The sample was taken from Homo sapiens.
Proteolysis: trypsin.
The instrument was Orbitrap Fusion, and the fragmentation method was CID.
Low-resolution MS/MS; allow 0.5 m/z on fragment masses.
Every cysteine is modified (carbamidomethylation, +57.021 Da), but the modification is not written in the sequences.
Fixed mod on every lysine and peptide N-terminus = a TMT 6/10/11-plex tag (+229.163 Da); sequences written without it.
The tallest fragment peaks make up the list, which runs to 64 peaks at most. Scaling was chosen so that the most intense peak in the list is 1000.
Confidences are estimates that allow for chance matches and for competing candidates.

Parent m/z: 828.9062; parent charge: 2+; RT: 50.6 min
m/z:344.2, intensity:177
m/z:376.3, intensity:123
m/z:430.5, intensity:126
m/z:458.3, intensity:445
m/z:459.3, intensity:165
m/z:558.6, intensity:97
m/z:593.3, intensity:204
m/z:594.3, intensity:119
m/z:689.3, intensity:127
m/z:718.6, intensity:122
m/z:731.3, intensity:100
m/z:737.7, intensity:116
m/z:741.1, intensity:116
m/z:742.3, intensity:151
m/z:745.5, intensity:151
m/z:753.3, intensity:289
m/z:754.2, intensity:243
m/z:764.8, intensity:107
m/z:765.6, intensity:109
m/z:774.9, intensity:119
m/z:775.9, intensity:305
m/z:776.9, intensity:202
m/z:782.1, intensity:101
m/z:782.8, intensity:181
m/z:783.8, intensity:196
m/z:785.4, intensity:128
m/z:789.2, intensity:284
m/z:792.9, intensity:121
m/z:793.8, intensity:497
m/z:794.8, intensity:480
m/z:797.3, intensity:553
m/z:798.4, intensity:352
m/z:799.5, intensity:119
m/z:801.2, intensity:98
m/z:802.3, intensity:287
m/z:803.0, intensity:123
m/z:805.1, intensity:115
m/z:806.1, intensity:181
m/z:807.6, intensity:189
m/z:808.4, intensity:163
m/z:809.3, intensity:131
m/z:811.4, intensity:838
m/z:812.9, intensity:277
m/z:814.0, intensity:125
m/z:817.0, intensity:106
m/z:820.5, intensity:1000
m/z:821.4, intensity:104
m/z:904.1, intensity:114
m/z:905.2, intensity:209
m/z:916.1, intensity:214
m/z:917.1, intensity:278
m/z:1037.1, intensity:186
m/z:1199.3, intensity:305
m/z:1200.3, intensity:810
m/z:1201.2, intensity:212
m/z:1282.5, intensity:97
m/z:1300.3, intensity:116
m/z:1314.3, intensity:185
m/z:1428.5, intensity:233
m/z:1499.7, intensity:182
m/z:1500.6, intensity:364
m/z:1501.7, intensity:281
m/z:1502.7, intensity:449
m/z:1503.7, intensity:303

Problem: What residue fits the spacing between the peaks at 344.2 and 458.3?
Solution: Gap of 114.1 observed, consistent with residue mass 114.0 for asparagine (N).

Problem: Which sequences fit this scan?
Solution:
1) NNPWYCGCK - 99%

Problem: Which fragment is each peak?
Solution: 376.3 -> y1, 593.3 -> y3, 753.3 -> y4, 1199.3 -> y7, 344.2 -> b1, 458.3 -> b2, 741.1 -> b4, 459.3 -> b2 13C

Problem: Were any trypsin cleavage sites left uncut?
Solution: The peptide contains none.

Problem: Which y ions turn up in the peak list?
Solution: y1, y3, y4 and y7.